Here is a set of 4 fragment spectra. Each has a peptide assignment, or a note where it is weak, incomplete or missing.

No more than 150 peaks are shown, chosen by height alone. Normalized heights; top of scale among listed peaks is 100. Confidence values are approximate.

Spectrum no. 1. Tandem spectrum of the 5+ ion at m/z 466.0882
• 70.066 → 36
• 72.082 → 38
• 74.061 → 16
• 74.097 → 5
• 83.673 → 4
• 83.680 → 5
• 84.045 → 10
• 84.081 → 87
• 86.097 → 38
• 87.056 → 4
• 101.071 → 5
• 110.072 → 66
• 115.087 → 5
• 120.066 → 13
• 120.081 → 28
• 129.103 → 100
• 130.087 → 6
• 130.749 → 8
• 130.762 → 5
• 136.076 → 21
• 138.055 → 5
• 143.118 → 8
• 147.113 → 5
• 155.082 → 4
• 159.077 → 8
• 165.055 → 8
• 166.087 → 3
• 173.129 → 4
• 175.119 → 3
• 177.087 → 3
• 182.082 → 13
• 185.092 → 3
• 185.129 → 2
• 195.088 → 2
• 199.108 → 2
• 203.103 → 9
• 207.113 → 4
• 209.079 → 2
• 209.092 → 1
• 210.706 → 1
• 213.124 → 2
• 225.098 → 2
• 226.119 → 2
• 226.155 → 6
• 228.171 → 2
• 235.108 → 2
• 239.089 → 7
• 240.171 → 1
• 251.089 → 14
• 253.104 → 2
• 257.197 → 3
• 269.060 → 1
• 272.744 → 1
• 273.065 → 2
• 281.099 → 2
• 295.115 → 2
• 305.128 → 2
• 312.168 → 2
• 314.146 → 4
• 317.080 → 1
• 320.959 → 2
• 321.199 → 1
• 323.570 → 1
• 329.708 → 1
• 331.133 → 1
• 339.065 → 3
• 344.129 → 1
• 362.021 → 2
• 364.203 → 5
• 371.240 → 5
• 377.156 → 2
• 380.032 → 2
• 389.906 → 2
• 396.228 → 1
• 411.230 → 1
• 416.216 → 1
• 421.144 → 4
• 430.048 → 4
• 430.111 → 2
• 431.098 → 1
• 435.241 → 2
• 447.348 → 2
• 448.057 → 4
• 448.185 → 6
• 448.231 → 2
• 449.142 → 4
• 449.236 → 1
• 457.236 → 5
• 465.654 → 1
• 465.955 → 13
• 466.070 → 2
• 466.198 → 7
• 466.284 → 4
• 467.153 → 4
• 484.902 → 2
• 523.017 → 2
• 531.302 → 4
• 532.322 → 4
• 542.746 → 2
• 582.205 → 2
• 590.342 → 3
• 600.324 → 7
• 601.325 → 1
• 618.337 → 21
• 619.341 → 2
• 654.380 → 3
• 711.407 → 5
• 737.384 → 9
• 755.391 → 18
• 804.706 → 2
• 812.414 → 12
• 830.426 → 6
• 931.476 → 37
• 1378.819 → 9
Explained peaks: none
First choice: unknown
Neutral mass: 2325.405 Da

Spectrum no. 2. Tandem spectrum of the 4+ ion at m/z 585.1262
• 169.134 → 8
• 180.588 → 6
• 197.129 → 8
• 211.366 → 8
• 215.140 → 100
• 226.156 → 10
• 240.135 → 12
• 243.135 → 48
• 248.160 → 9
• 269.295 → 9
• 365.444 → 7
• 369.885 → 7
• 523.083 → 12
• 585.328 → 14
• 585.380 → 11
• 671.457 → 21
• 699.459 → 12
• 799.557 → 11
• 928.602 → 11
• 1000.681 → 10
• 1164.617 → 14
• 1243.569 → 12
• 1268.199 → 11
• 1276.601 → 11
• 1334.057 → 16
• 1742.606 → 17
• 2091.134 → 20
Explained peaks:
y6: 671.457
y7: 799.557
y8: 928.602
b2: 243.135
a2: 215.140
First choice: LEKQEKKRLKKEKKRLAAL
Confidence: 0.60
Neutral mass: 2336.476 Da

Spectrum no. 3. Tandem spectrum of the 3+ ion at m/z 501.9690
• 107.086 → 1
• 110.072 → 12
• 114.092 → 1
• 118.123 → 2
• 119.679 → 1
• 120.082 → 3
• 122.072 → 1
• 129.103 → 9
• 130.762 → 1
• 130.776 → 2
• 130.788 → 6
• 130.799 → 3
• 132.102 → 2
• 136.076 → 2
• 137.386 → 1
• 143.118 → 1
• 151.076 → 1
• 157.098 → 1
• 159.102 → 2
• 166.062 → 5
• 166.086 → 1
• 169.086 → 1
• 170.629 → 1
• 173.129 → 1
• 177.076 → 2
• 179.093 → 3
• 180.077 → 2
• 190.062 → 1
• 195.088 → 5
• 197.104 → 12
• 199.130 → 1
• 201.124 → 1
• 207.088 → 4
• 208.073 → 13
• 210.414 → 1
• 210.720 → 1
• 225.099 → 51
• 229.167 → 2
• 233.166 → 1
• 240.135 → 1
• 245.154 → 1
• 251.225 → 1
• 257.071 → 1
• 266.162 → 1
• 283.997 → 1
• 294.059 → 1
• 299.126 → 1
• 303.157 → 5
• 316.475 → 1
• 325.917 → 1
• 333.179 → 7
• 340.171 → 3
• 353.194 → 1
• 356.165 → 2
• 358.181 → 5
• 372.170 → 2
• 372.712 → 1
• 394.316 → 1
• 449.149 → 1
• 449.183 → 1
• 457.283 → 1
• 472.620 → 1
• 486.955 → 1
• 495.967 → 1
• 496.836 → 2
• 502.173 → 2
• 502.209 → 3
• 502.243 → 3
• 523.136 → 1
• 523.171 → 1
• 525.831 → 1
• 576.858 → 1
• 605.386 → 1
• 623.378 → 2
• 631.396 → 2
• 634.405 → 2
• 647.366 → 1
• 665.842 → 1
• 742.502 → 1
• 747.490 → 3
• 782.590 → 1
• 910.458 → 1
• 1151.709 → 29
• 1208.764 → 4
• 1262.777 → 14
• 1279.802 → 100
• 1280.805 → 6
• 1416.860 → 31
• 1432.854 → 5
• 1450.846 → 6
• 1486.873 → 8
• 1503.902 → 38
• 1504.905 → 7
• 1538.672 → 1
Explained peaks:
y5: 634.405
y6: 747.490
y8 2+: 525.831
y9: 1151.709
y10: 1279.802
y11: 1416.860
b2: 225.099
b3: 353.194
y10-NH3: 1262.777
y10-H2O 2+: 631.396
b2-H2O: 207.088
a2: 197.104
precursor-H2O 3+: 495.967
precursor: 1503.902
internal-HK: 266.162
imm H: 110.072
imm F: 120.082
y10 M+1: 1280.805
precursor M+1: 1504.905
First choice: SHKTFRIKRFLA
Confidence: 0.95
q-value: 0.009
Source protein: Large ribosomal subunit protein eL39 (RPL39, P62891)
Position in protein: 3-14
Neutral mass: 1502.885 Da

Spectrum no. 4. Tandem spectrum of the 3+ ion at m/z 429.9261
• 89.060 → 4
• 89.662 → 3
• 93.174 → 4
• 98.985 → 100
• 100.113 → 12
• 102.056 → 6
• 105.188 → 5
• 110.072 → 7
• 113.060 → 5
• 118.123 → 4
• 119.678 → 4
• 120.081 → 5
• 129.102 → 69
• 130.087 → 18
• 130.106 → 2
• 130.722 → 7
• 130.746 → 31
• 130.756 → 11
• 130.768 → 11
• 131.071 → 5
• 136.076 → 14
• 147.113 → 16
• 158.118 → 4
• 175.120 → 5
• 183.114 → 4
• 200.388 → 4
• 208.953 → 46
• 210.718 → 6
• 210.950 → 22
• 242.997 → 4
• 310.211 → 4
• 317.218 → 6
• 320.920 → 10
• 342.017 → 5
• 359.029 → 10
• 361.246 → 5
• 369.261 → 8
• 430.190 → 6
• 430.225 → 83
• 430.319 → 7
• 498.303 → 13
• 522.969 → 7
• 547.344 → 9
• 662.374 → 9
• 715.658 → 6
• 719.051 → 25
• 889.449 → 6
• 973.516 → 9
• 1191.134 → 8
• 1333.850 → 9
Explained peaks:
y1: 147.113
y3: 361.246
y5: 547.344
y6: 662.374
b3: 369.261
b4: 498.303
y1-H2O: 129.102
y1-NH3: 130.087
b2-NH3 2+: 120.081
imm E: 102.056
y1-H2O M+1: 130.106
First choice: RVLEKDSVTLK
Confidence: 0.90
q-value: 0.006
Source protein: Low affinity immunoglobulin gamma Fc region receptor III-A (FCGR3A, P08637)
Position in protein: 36-46
Neutral mass: 1286.756 Da

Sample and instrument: The sample under study is from Homo sapiens. These are peptides measured without any protease digest. Which instrument? Q Exactive HF.